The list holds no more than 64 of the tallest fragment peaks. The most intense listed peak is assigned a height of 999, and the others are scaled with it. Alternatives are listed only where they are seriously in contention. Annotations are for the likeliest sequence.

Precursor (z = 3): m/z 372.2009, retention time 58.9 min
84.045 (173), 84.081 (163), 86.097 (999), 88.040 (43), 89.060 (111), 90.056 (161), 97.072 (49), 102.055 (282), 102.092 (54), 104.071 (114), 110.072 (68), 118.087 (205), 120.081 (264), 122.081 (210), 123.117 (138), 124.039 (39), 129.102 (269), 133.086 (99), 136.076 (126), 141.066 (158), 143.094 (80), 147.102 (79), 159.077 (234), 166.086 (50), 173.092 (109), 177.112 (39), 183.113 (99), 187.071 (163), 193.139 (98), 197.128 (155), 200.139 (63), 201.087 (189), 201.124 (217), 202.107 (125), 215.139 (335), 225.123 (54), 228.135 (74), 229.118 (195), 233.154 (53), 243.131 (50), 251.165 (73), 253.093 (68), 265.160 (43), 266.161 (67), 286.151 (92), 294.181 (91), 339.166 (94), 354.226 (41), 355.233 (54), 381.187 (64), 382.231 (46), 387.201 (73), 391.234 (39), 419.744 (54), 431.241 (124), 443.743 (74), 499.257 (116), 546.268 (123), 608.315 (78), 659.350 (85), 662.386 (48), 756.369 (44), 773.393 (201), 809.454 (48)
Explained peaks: y1 +F (166.086), y2 +K (294.181), y3 +H (431.241), y4 +D (546.268), y5 +I (659.350), y6 +N (773.393), y6 2+ (387.201), y7 2+ +I (443.743), b2 +VE (229.118), y6-NH3 (756.369), y8-H2O 2+ (499.257), a2 (201.124), internal DHK (381.187), imm E-H2O (84.045), imm K-NH3 (84.081), imm L/I (86.097), imm D (88.040), imm E (102.055), imm H (110.072), imm F (120.081)
Suggested sequence: VEINIDHKF
P(correct): 99%
Monoisotopic mass: 1113.5819 Da | Cleavages seen: 7 of 8 | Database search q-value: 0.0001 | Observed mass: 1113.581 Da | Order not fixed by the main ion series: V1-E2

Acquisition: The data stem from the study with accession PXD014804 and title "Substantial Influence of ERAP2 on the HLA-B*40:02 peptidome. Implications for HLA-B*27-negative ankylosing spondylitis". Species of origin: Homo sapiens. HLA class I peptides immunopurified from 1x10^9 cells with W6/32 antibody, eluted with 1% TFA, 5 kDa filtered; Reprosil C18-Aqua capillary column, 180 min 7-40% acetonitrile gradient, Q Exactive Plus data-dependent MS/MS. Recorded for this sample: strain: HMy2.C1R transfected with HLA-B*40:02; material: B lymphoblastoid cells; extract: HLA class I-bound peptides (W6/32 immunoaffinity, acid elution). These are peptides measured without any protease digest. Fragmentation: HCD.